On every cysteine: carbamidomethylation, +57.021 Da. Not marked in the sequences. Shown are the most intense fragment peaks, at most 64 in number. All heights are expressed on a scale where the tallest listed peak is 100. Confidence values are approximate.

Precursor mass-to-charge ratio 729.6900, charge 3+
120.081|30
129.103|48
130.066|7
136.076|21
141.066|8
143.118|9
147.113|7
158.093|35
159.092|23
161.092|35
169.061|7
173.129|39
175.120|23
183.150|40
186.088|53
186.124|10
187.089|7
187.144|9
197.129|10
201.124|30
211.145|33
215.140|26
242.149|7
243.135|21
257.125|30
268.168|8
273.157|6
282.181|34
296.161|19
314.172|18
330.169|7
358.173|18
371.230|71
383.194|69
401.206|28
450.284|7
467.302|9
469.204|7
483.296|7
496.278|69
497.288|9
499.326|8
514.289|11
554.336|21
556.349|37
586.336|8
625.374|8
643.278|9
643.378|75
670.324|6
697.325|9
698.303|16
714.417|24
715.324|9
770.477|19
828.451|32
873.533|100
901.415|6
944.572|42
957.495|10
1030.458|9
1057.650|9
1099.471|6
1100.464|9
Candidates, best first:
  NAATEDLWESLENASGKPIAA (confidence 99%)
Modified residues: none
Theoretical neutral mass: 2186.0491 Da
Precursor error: -0.4 ppm
Share of listed intensity explained: 41%
Protein: Puromycin-sensitive aminopeptidase (NPEPPS, P55786)
Protein positions: 472-492
Residues whose order the peaks leave open: N1-A2, E5-L7, S10-L11, P18-I19
Fragment matches: 158.09 [a2], 159.09 [imm(W)], 161.09 [y2], 169.06 [b2-NH3], 186.09 [b2], 257.13 [b3], 273.16 [internal-SGK], 282.18 [internal-PIA], 330.17 [internal-ESL], 358.17 [b4], 371.23 [y4], 469.20 [b5-H2O], 499.33 [y5], 556.35 [y6], 625.37 [y7-H2O], 643.38 [y7], 697.33 [b7-H2O], 698.30 [b7-NH3], 714.42 [y8], 715.32 [b7], 828.45 [y9], 901.42 [b8], 957.50 [y10], 1030.46 [b9], 1099.47 [b10-H2O], 1100.46 [b10-NH3]

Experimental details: Taxon: Homo sapiens. Fragmentation was carried out by HCD.